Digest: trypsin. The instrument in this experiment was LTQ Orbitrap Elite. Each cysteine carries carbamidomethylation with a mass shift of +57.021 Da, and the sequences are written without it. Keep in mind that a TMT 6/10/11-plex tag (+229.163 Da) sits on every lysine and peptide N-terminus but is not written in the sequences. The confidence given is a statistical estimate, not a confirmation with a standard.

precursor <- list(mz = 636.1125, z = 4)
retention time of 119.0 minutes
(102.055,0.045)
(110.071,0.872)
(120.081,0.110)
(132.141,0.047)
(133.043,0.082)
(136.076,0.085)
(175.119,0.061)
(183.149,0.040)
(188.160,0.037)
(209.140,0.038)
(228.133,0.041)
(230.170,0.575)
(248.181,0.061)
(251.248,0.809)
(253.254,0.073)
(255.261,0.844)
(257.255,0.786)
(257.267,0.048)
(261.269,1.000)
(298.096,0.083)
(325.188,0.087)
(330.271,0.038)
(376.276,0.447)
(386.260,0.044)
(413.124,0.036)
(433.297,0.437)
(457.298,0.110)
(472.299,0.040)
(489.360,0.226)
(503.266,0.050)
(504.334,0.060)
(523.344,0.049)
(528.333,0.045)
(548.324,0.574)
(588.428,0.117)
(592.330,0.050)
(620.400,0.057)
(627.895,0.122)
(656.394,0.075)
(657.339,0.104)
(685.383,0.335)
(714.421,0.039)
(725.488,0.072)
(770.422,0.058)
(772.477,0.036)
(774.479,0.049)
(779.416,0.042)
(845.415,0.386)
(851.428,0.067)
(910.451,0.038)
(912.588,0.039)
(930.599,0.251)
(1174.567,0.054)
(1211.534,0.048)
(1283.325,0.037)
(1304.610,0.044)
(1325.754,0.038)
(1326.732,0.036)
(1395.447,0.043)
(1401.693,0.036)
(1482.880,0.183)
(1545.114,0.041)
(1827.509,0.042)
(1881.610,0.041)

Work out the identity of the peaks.
376.276 y1, 433.297 y2, 548.324 y3, 685.383 y4, 845.415 y5, 1174.567 y8, 1401.693 y10, 930.599 b4, 627.895 b7^2, 1482.880 b9, 912.588 b4-H2O, 325.188 PLN internal, 413.124 CHD internal, 102.055 immonium E, 110.071 immonium H, 133.043 immonium C(cam), 230.170 cleaved tag

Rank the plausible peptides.
* EKLTPLNIDTICHDGK (prob. 99%)

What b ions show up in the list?
b4, b7 and b9.

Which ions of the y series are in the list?
y1, y2, y3, y4, y5, y8 and y10.

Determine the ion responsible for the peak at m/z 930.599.
The ion at m/z 930.599 is b4, corresponding to the first 4 residues (EKLT), charge 1+.

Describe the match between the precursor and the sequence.
m/z (calc) = 636.1133; error = -1.3 ppm.